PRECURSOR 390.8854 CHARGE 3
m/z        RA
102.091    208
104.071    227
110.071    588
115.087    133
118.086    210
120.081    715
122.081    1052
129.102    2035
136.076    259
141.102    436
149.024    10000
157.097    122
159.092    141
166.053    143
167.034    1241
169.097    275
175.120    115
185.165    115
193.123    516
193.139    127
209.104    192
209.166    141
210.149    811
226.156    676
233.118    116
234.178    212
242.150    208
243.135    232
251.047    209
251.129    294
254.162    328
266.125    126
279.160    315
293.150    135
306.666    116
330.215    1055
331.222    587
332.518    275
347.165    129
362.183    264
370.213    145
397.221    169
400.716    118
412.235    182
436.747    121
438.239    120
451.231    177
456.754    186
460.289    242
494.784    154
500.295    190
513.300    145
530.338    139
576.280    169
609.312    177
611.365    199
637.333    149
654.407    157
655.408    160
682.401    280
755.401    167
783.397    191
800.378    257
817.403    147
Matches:
- KPKWYAHQL	fairly confident, 90%
Modified residues: none | Molecular formula: C57H83N15O12 | Measured neutral mass: 1169.634 Da | Residues whose order the peaks leave open: K1-P2, W4-A6, H7-L9
Fragment matches:
110.071,imm H
136.076,imm Y
159.092,imm W
226.156,b2
242.150,y2-H2O
243.135,y2-NH3
397.221,y3
451.231,y4-NH3
800.378,y6-NH3
817.403,y6

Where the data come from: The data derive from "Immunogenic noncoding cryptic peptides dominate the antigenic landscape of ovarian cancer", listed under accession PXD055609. Sampled organism(s): Homo sapiens. Experimental condition: clinical group: metastatic ovarian cancer; extract: HLA class I immunopeptidome. Digestion: none; peptides measured without protease treatment. Instrument used: Orbitrap Eclipse. Fragmentation used: HCD.